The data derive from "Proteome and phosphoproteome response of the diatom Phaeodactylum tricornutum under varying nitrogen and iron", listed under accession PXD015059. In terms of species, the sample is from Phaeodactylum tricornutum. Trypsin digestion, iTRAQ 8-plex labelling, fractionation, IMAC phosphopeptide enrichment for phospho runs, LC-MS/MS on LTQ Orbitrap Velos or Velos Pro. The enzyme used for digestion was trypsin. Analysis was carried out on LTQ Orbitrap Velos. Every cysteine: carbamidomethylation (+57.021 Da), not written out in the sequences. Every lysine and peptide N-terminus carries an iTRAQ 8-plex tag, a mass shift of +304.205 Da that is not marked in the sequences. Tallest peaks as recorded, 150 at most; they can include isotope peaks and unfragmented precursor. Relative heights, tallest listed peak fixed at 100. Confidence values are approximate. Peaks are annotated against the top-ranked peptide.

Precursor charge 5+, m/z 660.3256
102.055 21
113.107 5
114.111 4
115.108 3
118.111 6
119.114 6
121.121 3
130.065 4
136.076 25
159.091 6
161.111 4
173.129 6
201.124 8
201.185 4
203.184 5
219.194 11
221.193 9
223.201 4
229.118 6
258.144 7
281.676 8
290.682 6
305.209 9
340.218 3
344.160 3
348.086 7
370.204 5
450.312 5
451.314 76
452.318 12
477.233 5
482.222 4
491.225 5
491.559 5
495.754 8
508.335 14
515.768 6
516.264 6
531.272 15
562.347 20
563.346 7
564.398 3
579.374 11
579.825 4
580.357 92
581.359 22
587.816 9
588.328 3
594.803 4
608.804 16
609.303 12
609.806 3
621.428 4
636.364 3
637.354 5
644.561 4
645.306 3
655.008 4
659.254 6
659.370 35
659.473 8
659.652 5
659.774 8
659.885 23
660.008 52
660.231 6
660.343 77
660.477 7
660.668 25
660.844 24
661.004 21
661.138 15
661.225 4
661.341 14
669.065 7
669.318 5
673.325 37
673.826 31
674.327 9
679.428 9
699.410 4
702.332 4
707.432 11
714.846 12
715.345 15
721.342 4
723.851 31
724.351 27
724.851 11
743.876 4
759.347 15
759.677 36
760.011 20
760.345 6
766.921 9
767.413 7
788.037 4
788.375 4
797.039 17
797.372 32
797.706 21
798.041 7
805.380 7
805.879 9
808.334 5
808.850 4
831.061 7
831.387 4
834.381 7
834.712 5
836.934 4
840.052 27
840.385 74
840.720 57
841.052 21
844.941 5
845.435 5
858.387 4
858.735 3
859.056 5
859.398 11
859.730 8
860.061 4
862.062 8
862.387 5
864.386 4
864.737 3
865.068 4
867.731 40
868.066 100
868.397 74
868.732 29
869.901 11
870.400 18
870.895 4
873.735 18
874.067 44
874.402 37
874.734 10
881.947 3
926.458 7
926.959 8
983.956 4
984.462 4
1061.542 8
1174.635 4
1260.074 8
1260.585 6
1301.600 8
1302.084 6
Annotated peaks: 451.314: y1 +K | 580.357: y2 +E | 290.682: y2++ | 679.428: y3 +V | 340.218: y3++ | 844.941: y12++ | 370.204: b3++ +RYD | 515.768: b6++ +AYG | 608.804: b7++ +W | 673.325: b8++ +E | 723.851: b9++ +T | 805.380: b10++ +Y | 869.901: b11++ +E | 983.956: b13++ +ID | 759.347: b16+++ +GHD | 797.039: b17+++ +L | 840.052: b18+++ +E | 873.735: b19+++ +T | 562.347: y2-H2O | 281.676: y2-H2O++ | 714.846: b9-H2O++ | 715.345: b9-NH3++ | 1301.600: b19-NH3++ | 102.055: imm E | 136.076: imm Y | 159.091: imm W | 113.107: reporter ion | 114.111: reporter ion | 115.108: reporter ion | 118.111: reporter ion | 119.114: reporter ion | 121.121: reporter ion | 452.318: y1 isotope | 563.346: y2-H2O isotope | 581.359: y2 isotope | 609.303: b7++ isotope | 609.806: b7++ 2nd isotope | 673.826: b8++ isotope | 674.327: b8++ 2nd isotope | 724.351: b9++ isotope | 724.851: b9++ 2nd isotope | 759.677: b16+++ isotope | 760.011: b16+++ 2nd isotope | 760.345: b16+++ 3rd isotope | 797.372: b17+++ isotope | 797.706: b17+++ 2nd isotope | 798.041: b17+++ 3rd isotope | 805.879: b10++ isotope | 840.385: b18+++ isotope | 840.720: b18+++ 2nd isotope | 841.052: b18+++ 3rd isotope | 845.435: y12++ isotope | 870.400: b11++ isotope | 870.895: b11++ 2nd isotope | 874.067: b19+++ isotope | 874.402: b19+++ 2nd isotope | 874.734: b19+++ 3rd isotope | 984.462: b13++ isotope
Top hit: RYDAYGWETYEIDGHDLETVEK
Confidence: 0.99
Other possibilities: none
Elemental formula: C134[13C]14H217N35[15N]2O48 | Calculated monoisotopic mass: 3296.6087 Da | Precursor mass error: -5.2 ppm | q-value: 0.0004 | Protein match: Transketolase (PTTT1_LOCUS46362, A0A8J9SVE5) | Protein's organism: Phaeodactylum tricornutum | Neutral mass: 3296.592 Da | Stretches of unproven order: R1-D3, A4-G6, I12-D13, G14-D16